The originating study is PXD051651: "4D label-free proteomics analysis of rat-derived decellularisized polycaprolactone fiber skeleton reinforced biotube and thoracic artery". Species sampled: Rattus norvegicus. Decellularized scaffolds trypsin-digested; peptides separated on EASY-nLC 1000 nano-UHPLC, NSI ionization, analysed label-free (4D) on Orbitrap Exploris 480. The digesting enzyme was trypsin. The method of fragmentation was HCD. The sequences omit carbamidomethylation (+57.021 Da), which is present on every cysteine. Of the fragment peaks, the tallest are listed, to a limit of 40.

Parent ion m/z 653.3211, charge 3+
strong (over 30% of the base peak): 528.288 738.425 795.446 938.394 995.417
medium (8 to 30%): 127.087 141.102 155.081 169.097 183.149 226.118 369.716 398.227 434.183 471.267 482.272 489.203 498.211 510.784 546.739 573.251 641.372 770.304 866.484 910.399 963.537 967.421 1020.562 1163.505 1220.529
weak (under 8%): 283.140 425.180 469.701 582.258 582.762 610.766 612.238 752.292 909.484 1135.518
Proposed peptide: N[-17.0265]GDRGETGPAGPAGPIGPAGAR (confidence 0.65)
Precursor neutral mass: 1956.941 Da
Assignments: 471.267 y5, 528.288 y6 +G, 641.372 y7 +I, 738.425 y8 +P, 369.716 y8(2+), 795.446 y9 +G, 398.227 y9(2+), 866.484 y10 +A, 963.537 y11 +P, 482.272 y11(2+), 1020.562 y12 +G, 510.784 y12(2+), 612.238 b6, 770.304 b8 +TG, 434.183 b9(2+) +P, 938.394 b10 +A, 469.701 b10(2+), 995.417 b11 +G, 498.211 b11(2+), 546.739 b12(2+) +P, 1163.505 b13 +A, 582.258 b13(2+), 1220.529 b14 +G, 610.766 b14(2+), 752.292 b8-H2O, 425.180 b9-H2O(2+), 489.203 b11-H2O(2+), 573.251 b13-H2O(2+), 910.399 a10, 967.421 a11, 1135.518 a13, 127.087 int GP-CO, 141.102 int PA-CO, 155.081 int GP, 169.097 int PA, 226.118 int GPA, 283.140 int GPAG, 582.762 b13(2+) iso1